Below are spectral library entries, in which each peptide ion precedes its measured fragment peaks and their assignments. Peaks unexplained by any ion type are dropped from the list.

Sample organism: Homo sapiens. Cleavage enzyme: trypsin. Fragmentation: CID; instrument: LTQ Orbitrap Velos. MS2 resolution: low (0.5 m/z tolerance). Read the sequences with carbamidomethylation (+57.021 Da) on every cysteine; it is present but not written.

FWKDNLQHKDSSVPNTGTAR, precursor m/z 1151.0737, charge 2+
<pre>
577.3(0.10) = b4+
691.4(0.09) = b5+
716.4(1.00) = y7+
717.5(0.37) = y7+ isotope
815.5(0.16) = y8+
863.1(0.27) = y16++
914.5(0.08) = b7-H2O+
932.5(0.11) = b7+
971.5(0.16) = y10-H2O+
984.7(0.25) = y18++
989.6(0.92) = y10+
990.5(0.37) = y10+ isotope
1052.5(0.12) = b8-NH3+
1069.5(0.60) = b8+
1070.6(0.22) = b8+ isotope
1104.6(0.52) = y11+
1105.6(0.29) = y11+ isotope
1180.6(0.09) = b9-NH3+
1197.7(0.25) = b9+
1198.8(0.10) = b9+ isotope
1232.6(0.52) = y12+
1233.7(0.27) = y12+ isotope
1294.6(0.20) = b10-H2O+
1312.7(0.43) = b10+
1313.6(0.21) = b10+ isotope
1369.7(0.61) = y13+
1370.6(0.32) = y13+ isotope
1479.7(0.10) = y14-H2O+
1480.8(0.15) = y14-NH3+
1481.7(0.16) = y14-NH3+ isotope
1486.8(0.09) = b12+
1497.7(0.17) = y14+
1567.8(0.16) = b13-H2O+
1568.7(0.15) = b13-H2O+ isotope
1585.8(0.46) = b13+
1586.7(0.57) = b13+ isotope
</pre>
How sure: high, 99%

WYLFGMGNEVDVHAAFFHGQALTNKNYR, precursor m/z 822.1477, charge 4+
<pre>
322.1(0.08) = a2+
350.2(0.10) = b2+
463.3(0.05) = b3+
610.3(0.04) = b4+
659.1(0.19) = y17+++
795.5(0.04) = y6+
834.1(0.06) = y14++
869.5(0.09) = y15++
874.2(0.18) = y23+++
893.0(0.71) = y24+++
938.4(0.10) = y16++
942.1(0.81) = y25+++
979.8(1.00) = y8+ or y26+++
1034.1(0.08) = y27+++
1045.3(0.09) = y18++
1094.8(0.06) = y19++
1164.7(0.02) = y10+
</pre>
How sure: high, 99%